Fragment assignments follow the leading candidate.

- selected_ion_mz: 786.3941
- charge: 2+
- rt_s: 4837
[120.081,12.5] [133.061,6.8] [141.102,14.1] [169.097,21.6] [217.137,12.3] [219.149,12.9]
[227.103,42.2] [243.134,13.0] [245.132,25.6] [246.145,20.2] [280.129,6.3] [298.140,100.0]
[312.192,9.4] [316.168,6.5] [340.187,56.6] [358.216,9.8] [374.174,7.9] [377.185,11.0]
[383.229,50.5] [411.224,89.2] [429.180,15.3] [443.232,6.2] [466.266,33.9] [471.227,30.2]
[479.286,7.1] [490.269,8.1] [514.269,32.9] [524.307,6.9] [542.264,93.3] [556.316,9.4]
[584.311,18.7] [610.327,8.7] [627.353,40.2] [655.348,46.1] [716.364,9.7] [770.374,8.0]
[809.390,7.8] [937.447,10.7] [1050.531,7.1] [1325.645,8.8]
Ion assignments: 120.081 imm(F), 219.149 a2, 316.168 b3-18, 809.390 y6, 937.447 y7, 1050.531 y8, 1325.645 y11
Peptide matches:
- VFSSTLQNW[Trp->Kynurenin]QTTR, probability 0.35
- something else, probability 0.65
Precursor neutral mass: 1570.774 Da

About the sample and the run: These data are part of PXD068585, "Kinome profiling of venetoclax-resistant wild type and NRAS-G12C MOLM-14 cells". Source species: Homo sapiens. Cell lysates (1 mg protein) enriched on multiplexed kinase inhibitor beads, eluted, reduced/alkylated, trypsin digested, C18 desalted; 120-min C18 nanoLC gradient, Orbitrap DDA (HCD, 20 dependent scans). Conditions of this sample: strain: MOLM-14; material: cells; genotype: NRAS G12C; extract: multiplexed kinase inhibitor bead enrichment. enzyme=trypsin. The mass spectrometer used was Q Exactive HF, with HCD as the fragmentation method.